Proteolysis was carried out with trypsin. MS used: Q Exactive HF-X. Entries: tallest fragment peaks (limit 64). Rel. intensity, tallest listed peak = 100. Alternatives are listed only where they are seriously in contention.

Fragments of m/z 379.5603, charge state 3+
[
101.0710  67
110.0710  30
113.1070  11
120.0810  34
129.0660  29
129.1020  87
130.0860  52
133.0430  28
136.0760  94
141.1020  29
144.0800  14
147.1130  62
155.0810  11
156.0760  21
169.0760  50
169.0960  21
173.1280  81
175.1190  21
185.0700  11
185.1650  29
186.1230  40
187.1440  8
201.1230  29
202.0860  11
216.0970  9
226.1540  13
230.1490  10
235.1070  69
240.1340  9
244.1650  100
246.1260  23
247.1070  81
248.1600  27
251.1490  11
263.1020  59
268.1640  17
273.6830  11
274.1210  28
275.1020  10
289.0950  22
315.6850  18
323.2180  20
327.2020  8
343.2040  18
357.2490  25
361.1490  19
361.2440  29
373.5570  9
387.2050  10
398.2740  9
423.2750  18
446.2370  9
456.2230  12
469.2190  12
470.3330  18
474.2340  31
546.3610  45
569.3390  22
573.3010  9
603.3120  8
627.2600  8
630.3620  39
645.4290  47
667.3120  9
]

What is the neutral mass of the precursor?
Computed: 1135.659 Da. Method: (m/z − 1.00728) × 3.

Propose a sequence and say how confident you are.
QYSLVK(+57.02)ITK (90%)

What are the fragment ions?
y1 +K	147.1130
y2 +T	248.1600
y3 +I	361.2440
y4 +K(+57.02)	546.3610
y4++	273.6830
y5 +V	645.4290
y5++	323.2180
y7++ +SL	423.2750
y1-H2O	129.1020
y1-NH3	130.0860
y2-H2O	230.1490
b2-H2O	274.1210
b2-NH3	275.1020
b3-H2O	361.1490
b4-H2O	474.2340
b5-H2O	573.3010
a1	101.0710
precursor-H2O+++	373.5570
int LVK(+57.02)	398.2740
imm(Y)	136.0760